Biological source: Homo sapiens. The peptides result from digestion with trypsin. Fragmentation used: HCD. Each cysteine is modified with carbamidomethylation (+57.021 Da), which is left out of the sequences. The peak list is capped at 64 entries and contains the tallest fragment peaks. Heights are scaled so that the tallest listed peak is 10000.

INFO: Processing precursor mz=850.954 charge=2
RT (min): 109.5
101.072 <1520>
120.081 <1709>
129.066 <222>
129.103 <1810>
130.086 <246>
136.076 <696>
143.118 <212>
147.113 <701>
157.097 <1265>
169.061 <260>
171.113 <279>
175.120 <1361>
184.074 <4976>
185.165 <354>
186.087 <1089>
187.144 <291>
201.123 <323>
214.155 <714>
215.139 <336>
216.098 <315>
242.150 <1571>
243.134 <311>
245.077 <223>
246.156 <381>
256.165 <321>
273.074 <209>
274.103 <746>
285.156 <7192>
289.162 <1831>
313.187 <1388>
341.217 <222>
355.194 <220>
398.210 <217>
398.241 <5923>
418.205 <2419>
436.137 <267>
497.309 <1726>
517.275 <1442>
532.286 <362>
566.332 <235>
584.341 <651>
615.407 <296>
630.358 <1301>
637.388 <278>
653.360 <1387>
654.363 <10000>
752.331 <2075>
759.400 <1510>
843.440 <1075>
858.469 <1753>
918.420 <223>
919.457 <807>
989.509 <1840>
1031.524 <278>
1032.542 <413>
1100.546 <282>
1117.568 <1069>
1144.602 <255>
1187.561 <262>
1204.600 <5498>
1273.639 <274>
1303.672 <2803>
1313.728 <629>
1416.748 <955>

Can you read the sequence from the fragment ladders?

Precursor m/z = 850.954, charge = 2+, neutral mass = 1699.893 Da.

The y-ion series, read from the C-terminus, with a start of 19.018 (water plus a proton):
y1 175.120: +156.102 = R
y2 289.162: +114.042 = N
y3 418.205: +129.043 = E
y4 517.275: +99.070 = V
y5 630.358: +113.083 = L/I
y6 759.400: +129.042 = E
y7 858.469: +99.069 = V
y8 989.509: +131.040 = M
y9 1117.568: +128.059 = Q
y10 1204.600: +87.032 = S
y11 1303.672: +99.072 = V
y12 1416.748: +113.076 = L/I
Gap between the last y ion and the whole peptide (MH+): 284.15 = a gap that may be Q + R (this step gives no order)

Stepping through the b ions from the N-terminus, beginning from a proton (1.007):
b? 157.097: +156.090 = a gap that may be R, or G + V (this step gives no order)
b? 285.156: +128.059 = Q
b? 398.241: +113.085 = L/I
b? 497.309: +99.068 = V
b? 584.341: +87.032 = S
b? 843.440: +259.099 = a gap that may be C(+57.02) + V, or M + Q (this step gives no order)

Result: <156.090>QLVSQMVELVENR, incomplete where a mass is shown. L is written for L/I.

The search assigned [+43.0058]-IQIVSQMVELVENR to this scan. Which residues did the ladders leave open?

156.090: [+43.0058]-I, 156.090 by calculation
Calculated mass 1699.893 Da; observed 1699.893 Da.

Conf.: firm
Explained peaks:
101.072 → imm. Q
129.103 → a1
157.097 → b1
175.120 → y1
214.155 → int. QI-CO
215.139 → int. EL-CO
216.098 → int. SQ
242.150 → int. QI
243.134 → int. EL
285.156 → b2
289.162 → y2
341.217 → int. QIV
398.241 → b3
418.205 → y3
497.309 → b4
517.275 → y4
566.332 → b5-H2O
584.341 → b5
630.358 → y5
759.400 → y6
843.440 → b7
858.469 → y7
989.509 → y8
1100.546 → y9-NH3
1117.568 → y9
1204.600 → y10
1303.672 → y11
1416.748 → y12